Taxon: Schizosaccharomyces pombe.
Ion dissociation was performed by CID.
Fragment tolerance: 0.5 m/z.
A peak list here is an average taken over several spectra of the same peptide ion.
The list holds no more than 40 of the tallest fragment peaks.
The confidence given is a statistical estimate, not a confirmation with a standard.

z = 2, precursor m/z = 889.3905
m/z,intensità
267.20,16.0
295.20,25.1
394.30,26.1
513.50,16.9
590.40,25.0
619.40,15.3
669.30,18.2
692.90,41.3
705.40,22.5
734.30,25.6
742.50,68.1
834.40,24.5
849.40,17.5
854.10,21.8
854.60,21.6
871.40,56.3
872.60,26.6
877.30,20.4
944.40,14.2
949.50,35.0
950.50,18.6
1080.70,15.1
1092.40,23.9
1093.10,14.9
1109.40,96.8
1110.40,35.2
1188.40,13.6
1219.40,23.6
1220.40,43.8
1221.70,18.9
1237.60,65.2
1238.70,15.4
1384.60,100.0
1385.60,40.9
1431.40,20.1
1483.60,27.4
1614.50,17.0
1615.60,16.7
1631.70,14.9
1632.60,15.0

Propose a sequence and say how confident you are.
FFVFQC[Carbamidomethyl]DEDNESLK (0.99)

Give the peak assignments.
1384.60 = y11, 1109.40 = y9, 742.50 = y12++, 1237.60 = y10, 692.90 = y11++, 1385.60 = y11 M+1, 1110.40 = y9 M+1, 949.50 = y8, 1483.60 = y12, 394.30 = b3, 295.20 = b2, 590.40 = y5, 834.40 = y7, 1092.40 = y9-NH3, 705.40 = y6, 950.50 = y8 M+1, 669.30 = b5, 267.20 = a2, 1238.70 = y10 M+1, 619.40 = y10++, 1632.60 = b13 M+1, 1631.70 = b13, 944.40 = b7, 1188.40 = b9

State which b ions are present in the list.
b2, b3, b5, b7, b9 and b13.

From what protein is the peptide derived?
Elongator complex protein 1 (elp1, O59704), residues 494 to 507.

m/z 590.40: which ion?
Peak m/z 590.40 -> y5: the last 5 residues (NESLK), charge 1+.

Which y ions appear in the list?
y5, y6, y7, y8, y9, y10, y11 and y12.